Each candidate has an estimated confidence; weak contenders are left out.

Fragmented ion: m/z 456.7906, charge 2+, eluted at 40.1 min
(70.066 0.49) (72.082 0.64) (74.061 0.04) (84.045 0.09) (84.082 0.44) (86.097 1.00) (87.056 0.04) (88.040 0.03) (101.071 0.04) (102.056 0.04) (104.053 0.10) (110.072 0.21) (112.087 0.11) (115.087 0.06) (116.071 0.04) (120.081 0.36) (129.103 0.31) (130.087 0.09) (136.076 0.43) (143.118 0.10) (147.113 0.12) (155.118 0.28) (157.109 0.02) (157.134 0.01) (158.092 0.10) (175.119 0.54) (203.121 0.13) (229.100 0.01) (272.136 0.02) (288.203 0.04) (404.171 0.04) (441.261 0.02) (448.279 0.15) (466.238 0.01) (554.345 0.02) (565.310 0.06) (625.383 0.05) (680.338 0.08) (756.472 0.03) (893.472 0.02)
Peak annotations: 86.10 = L/I immonium | 87.06 = N immonium | 112.09 = R-NH3 immonium | 157.11 = y1-H2O | 158.09 = y1-NH3 | 175.12 = y1 | 288.20 = y2 | 441.26 = b4 | 448.28 = precursor-NH3++ | 554.35 = b5 | 625.38 = b6 | 756.47 = y7
ID: RGINLAIR, probability 98%
Modifications: none; Intensity explained: 33%; Bond coverage: 5 of 7; Order not fixed by the main ion series: G2-N4

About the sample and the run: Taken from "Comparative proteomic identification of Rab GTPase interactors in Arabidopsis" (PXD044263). The sample material stems from Arabidopsis thaliana. Proteins were subjected to digestion with trypsin. Spectra from Q Exactive.